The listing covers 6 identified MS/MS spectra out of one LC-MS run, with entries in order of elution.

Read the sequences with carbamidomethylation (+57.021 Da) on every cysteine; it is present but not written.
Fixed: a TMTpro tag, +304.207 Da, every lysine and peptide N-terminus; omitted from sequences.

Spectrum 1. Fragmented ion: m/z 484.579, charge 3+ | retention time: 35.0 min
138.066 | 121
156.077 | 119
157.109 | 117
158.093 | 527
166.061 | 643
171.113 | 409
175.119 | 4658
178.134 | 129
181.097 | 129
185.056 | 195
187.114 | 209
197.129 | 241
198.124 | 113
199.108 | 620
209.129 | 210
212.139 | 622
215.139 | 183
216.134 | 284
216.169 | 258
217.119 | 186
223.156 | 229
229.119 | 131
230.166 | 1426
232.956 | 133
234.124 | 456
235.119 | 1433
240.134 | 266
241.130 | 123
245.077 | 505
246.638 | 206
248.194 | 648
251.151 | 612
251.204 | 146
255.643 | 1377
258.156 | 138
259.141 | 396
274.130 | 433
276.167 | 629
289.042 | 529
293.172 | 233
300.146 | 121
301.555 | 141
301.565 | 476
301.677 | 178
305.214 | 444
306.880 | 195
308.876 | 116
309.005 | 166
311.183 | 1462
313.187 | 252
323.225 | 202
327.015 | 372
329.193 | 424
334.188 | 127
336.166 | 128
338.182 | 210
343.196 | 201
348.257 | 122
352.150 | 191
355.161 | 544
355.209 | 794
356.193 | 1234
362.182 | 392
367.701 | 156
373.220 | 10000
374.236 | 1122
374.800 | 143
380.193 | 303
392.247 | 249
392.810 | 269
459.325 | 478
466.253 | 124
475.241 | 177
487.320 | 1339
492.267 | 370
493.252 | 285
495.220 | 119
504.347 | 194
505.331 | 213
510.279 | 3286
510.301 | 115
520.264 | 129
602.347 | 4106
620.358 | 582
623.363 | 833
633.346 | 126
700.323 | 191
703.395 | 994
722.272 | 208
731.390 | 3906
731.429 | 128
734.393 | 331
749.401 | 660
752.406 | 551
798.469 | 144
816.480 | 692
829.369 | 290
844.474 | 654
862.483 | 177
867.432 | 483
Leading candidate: S(+79.97)LDEIHPTR (99%)
Protein match: Regulating synaptic membrane exocytosis protein 1 (Rims1, Q99NE5); Taxon: Mus musculus
Annotated peaks: y1-H2O = 157.109; y1-NH3 = 158.093; internal PT-CO = 171.113; y1 = 175.119; internal PT-H2O = 181.097; y3²⁺ = 187.114; internal PT = 199.108; internal IH-CO = 223.156; internal LD = 229.119; internal HP = 235.119; internal DE = 245.077; y4-H2O²⁺ = 246.638; internal IH = 251.151; y4²⁺ = 255.643; y2-H2O = 258.156; y2-NH3 = 259.141; y2 = 276.167; intact tag = 305.214; internal HPT = 336.166; y3-H2O = 355.209; y3-NH3 = 356.193; internal EIH-H2O = 362.182; y6-H2O²⁺ = 367.701; y3 = 373.220; internal EIH = 380.193; b2-H3PO4 = 487.320; y4-H2O = 492.267; y4-NH3 = 493.252; internal DEIH = 495.220; y4 = 510.279; b3-H3PO4 = 602.347; y5 = 623.363; b3 = 700.323; b4-H3PO4 = 731.390; y6-H2O = 734.393; y6 = 752.406; b4 = 829.369; b5-H3PO4 = 844.474; y7 = 867.432

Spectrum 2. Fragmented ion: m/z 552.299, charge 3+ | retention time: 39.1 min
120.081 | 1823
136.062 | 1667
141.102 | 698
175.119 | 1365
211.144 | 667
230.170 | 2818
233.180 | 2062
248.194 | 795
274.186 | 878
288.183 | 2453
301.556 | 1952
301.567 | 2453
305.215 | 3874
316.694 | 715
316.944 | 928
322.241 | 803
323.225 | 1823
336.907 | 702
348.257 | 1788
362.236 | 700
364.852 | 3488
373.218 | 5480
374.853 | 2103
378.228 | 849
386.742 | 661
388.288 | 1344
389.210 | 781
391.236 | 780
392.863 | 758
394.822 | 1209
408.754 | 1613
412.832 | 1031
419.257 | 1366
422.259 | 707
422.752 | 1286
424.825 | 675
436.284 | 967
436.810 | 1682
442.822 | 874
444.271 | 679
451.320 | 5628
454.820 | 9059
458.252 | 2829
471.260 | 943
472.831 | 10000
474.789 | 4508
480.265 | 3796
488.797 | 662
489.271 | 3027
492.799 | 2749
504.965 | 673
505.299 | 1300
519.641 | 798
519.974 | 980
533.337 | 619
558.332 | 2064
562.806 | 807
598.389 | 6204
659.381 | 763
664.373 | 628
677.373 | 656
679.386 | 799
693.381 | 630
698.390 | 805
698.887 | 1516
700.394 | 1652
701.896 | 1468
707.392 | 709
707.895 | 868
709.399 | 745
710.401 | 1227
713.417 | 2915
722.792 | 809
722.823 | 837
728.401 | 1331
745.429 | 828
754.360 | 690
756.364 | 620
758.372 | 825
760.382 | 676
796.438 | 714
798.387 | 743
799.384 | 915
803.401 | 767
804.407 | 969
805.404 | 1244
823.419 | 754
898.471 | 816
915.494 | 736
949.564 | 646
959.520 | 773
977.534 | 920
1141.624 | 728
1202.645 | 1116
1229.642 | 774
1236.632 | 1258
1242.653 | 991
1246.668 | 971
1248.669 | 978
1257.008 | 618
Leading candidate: NRTS(+79.97)VDFK (95%)
Protein match: Cytosolic purine 5'-nucleotidase (Nt5c2, Q3V1L4); Taxon: Mus musculus
Annotated peaks: Imm-F = 120.081; b2²⁺ = 288.183; intact tag = 305.215; b4-H3PO4²⁺ = 373.218; b1 = 419.257; b5-H3PO4²⁺ = 422.752; y1 = 451.320; b6-H3PO4²⁺ = 480.265; parent-H3PO4³⁺ = 519.641; parent-H3PO4³⁺ M+1 = 519.974; b2-NH3 = 558.332; y2 = 598.389; b3-NH3 = 659.381; y3 = 713.417; b4-H3PO4 = 745.429; b6-H3PO4 = 959.520; y7 = 1236.632

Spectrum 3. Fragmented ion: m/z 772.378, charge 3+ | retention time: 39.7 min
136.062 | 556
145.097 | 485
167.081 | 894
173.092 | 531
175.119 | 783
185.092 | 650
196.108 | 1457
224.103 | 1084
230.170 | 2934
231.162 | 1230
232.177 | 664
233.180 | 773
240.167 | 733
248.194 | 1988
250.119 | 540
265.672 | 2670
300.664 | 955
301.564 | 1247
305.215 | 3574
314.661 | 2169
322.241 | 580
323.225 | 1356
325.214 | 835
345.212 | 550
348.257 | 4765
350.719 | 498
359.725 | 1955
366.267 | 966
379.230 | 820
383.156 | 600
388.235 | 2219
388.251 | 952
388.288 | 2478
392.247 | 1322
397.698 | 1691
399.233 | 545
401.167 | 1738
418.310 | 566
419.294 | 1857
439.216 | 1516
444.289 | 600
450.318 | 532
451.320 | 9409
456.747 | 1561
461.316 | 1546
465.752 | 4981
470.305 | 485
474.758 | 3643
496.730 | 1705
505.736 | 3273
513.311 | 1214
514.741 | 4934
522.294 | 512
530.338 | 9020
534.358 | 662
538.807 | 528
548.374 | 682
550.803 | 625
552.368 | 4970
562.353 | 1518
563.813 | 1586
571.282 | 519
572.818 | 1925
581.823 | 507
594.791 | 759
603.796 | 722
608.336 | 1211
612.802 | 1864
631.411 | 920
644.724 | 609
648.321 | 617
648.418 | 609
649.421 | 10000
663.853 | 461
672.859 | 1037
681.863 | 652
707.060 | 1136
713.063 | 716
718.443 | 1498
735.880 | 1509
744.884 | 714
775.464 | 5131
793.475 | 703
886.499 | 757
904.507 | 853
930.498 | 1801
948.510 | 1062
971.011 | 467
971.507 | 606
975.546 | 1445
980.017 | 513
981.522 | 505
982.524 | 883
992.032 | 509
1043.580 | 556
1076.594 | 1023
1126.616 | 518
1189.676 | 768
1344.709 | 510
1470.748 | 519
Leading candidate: RS(+79.97)PSTDITAEGS(+79.97)PTK (99%)
Protein match: Potassium voltage-gated channel subfamily KQT member 5 (Kcnq5, Q9JK45); Taxon: Mus musculus
Annotated peaks: internal TA-CO = 145.097; internal PS-H2O = 167.081; internal TA = 173.092; internal PS = 185.092; b1²⁺ = 231.162; b2-H3PO4²⁺ = 265.672; intact tag = 305.215; b2²⁺ = 314.661; y3²⁺ = 325.214; y4-H3PO4²⁺ = 359.725; y5-H3PO4²⁺ = 388.235; b4-H2O²⁺ = 397.698; internal PSTD = 401.167; y1 = 451.320; b1 = 461.316; b6-H3PO4²⁺ = 465.752; b6-H2O²⁺ = 505.736; b6²⁺ = 514.741; b7-H3PO4²⁺ = 522.294; b2-H3PO4 = 530.338; y2-H2O = 534.358; y2 = 552.368; b7²⁺ = 571.282; b8-H3PO4²⁺ = 572.818; b9-H3PO4²⁺ = 608.336; b8-H2O²⁺ = 612.802; y3-H2O = 631.411; b9-H2O²⁺ = 648.321; y3 = 649.421; b10-H3PO4²⁺ = 672.859; y4-H3PO4 = 718.443; y5-H3PO4 = 775.464; y6-H3PO4 = 904.507; b6-H3PO4 = 930.498; y7-H3PO4 = 975.546; b7-H3PO4 = 1043.580; y8-H3PO4 = 1076.594; y9-H3PO4 = 1189.676; b10-H3PO4 = 1344.709

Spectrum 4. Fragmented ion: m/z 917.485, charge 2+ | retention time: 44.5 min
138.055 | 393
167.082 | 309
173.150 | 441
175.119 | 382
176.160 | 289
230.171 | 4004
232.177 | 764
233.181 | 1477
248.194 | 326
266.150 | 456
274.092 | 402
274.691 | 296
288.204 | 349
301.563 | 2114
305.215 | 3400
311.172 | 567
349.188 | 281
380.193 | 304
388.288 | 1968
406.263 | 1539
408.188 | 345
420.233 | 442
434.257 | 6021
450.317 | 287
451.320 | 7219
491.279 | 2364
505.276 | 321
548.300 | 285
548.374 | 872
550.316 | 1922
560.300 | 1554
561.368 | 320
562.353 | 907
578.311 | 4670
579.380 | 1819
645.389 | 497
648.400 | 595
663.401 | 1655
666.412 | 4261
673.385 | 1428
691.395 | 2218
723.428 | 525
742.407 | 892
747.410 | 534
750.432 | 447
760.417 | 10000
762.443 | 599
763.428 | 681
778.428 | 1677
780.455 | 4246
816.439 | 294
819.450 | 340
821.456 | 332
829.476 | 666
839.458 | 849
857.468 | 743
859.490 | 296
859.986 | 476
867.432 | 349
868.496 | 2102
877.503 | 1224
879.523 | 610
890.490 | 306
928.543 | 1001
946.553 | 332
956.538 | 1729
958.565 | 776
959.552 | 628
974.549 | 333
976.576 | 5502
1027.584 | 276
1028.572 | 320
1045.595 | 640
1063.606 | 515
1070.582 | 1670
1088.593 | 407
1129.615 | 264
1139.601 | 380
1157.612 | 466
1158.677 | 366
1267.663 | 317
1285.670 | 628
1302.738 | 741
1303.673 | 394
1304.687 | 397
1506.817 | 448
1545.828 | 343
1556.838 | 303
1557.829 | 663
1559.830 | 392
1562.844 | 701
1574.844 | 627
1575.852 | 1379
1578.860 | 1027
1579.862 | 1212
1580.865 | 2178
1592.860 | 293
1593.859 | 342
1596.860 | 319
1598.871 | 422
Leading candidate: EGSLS(+79.97)PVNSQK (99%)
Protein match: E3 ubiquitin-protein ligase HECW1 (Hecw1, Q8K4P8); Taxon: Mus musculus
Annotated peaks: intact tag = 305.215; internal PVN = 311.172; a1 = 406.263; b1 = 434.257; y1 = 451.320; b2 = 491.279; a3 = 550.316; b3-H2O = 560.300; y2-H2O = 561.368; y2-NH3 = 562.353; b3 = 578.311; y2 = 579.380; y3-H2O = 648.400; a4 = 663.401; y3 = 666.412; b4-H2O = 673.385; b4 = 691.395; b5-H3PO4 = 760.417; y4-H2O = 762.443; y4-NH3 = 763.428; y4 = 780.455; b6-H3PO4 = 857.468; parent-H3PO4²⁺ = 868.496; y5 = 879.523; b7-H3PO4 = 956.538; y6-H2O = 958.565; y6-NH3 = 959.552; y6 = 976.576; y7-H3PO4 = 1045.595; b8-H3PO4 = 1070.582; b9-H3PO4 = 1157.612; y8-H3PO4 = 1158.677; b10-H3PO4 = 1285.670; y10-H3PO4 = 1302.738

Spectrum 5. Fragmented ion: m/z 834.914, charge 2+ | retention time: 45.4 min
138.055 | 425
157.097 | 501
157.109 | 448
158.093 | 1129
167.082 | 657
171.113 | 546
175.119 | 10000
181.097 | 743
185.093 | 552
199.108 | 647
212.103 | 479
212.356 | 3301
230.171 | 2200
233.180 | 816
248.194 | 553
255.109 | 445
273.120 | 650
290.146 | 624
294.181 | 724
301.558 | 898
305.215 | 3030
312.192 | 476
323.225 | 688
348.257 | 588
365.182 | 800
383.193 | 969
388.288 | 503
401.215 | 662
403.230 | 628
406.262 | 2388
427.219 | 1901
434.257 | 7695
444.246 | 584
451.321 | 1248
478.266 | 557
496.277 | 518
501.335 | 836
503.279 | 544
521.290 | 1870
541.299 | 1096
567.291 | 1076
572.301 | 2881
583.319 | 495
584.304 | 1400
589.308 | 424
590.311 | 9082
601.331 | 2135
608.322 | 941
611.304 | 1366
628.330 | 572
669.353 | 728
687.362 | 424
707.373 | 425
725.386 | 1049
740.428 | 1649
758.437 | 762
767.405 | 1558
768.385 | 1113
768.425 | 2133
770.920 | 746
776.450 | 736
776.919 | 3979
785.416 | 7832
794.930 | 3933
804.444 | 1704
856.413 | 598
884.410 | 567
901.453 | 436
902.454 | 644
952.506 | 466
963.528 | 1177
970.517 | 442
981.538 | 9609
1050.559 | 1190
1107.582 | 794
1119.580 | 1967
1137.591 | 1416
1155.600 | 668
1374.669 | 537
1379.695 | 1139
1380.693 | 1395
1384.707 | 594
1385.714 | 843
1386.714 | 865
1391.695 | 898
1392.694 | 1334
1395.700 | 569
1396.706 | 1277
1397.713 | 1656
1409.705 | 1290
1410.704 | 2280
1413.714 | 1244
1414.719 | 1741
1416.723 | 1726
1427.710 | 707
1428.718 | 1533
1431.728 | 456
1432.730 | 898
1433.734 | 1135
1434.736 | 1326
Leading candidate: ESS(+79.97)PVPSPTLDR (98%)
Protein match: Spectrin beta chain, non-erythrocytic 1 (Sptbn1, Q62261); Taxon: Mus musculus
Annotated peaks: internal PS-CO = 157.097; y1-H2O = 157.109; y1-NH3 = 158.093; internal PS-H2O = 167.082; internal PT-CO = 171.113; y1 = 175.119; internal PT-H2O = 181.097; internal PS = 185.093; internal PT = 199.108; y2-NH3 = 273.120; y2 = 290.146; internal PVP = 294.181; intact tag = 305.215; internal PTL = 312.192; internal PSPT = 383.193; y3 = 403.230; a1 = 406.262; internal PTLD = 427.219; b1 = 434.257; internal PVPSP = 478.266; internal PSPTL = 496.277; b2-H2O = 503.279; b2 = 521.290; y5-H2O = 583.319; y5-NH3 = 584.304; b3-H3PO4 = 590.311; y5 = 601.331; internal PSPTLD = 611.304; b4-H3PO4 = 687.362; y7-H2O = 767.405; y7-NH3 = 768.385; y7 = 785.416; a5 = 856.413; b5 = 884.410; y9-H2O = 963.528; b7-H3PO4 = 970.517; y9 = 981.538; y10-H3PO4 = 1050.559; y11-H3PO4 = 1137.591

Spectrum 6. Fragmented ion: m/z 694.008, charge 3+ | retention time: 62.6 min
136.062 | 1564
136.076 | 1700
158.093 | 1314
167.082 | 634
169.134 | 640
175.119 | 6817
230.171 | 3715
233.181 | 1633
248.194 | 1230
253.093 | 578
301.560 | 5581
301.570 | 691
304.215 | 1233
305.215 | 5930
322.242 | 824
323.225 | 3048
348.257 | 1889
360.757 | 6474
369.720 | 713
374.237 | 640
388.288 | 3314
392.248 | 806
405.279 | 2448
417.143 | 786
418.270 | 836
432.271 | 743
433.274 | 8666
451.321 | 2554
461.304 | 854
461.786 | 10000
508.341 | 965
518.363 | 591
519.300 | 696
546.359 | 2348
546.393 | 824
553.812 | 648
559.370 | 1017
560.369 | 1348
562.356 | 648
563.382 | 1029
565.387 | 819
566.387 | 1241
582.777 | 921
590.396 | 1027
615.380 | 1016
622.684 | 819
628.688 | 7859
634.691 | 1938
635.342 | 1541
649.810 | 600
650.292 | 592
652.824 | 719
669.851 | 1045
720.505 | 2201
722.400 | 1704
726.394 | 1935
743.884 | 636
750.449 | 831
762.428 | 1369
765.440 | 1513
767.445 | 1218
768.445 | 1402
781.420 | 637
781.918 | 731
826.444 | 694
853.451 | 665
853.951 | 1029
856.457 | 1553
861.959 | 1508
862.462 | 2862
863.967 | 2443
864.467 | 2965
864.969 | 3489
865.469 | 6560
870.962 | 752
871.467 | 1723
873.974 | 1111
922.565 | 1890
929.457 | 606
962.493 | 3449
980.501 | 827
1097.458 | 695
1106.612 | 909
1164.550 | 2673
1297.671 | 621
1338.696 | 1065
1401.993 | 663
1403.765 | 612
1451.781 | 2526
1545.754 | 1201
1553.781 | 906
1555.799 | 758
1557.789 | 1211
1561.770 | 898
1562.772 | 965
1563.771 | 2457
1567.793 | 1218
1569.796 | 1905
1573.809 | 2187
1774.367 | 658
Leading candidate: QLS(+79.97)YS(+79.97)DSDLKR (95%)
Protein match: Protein tyrosine phosphatase domain-containing protein 1 (Ptpdc1, Q6NZK8); Taxon: Mus musculus
Annotated peaks: Imm-Y = 136.076; y1-NH3 = 158.093; y1 = 175.119; y2²⁺ = 304.215; intact tag = 305.215; y3²⁺ = 360.757; a1 = 405.279; y4²⁺ = 418.270; b1 = 433.274; y5²⁺ = 461.786; a2 = 518.363; y6²⁺ = 519.300; b2 = 546.359; y7-H3PO4²⁺ = 553.812; y2-NH3 = 590.396; b3-H3PO4 = 615.380; y8-H3PO4²⁺ = 635.342; y3 = 720.505; y5 = 922.565; y7-H3PO4 = 1106.612

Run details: Biological source: Mus musculus. The sample: material: brain. Digestion protease: trypsin. Measured on Q Exactive HF (HCD).